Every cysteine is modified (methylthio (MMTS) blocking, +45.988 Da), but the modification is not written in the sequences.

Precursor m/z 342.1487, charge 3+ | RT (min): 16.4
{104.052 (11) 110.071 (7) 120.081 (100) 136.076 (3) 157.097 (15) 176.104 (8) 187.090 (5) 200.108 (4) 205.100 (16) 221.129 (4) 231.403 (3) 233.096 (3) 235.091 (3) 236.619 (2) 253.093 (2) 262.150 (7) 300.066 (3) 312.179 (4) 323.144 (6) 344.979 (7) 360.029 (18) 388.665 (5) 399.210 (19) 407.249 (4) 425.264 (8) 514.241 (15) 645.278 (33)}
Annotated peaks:
262.150,y(2)+
399.210,y(3)+
200.108,y(3)++
514.241,y(4)+
645.278,y(5)+
323.144,y(5)++
388.665,y(6)++
221.129,a(2)+
205.100,TM-CO internal
233.096,TM internal
253.093,DH internal
104.052,Imm-M
110.071,Imm-H
120.081,Imm-F
Peptide: FTMMDHSR
Certainty: 0.99
Not ruled out: nothing close
Mods: none; Precursor error: -2.3 ppm; Intensity explained: 74%; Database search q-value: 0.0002; Precursor neutral mass: 1023.424 Da

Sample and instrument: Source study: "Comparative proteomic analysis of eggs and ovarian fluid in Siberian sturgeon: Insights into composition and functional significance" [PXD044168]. The sample analysed here came from Acipenser baerii. Comparative proteomic study of eggs and ovarian fluid collected from the same five hormonally stimulated Siberian sturgeon females in the spawning season. The aim was to characterise the protein composition of both materials and identify differentially abundant proteins and their functions. The peptides result from digestion with trypsin. What were the spectra measured on? Orbitrap Exploris 480.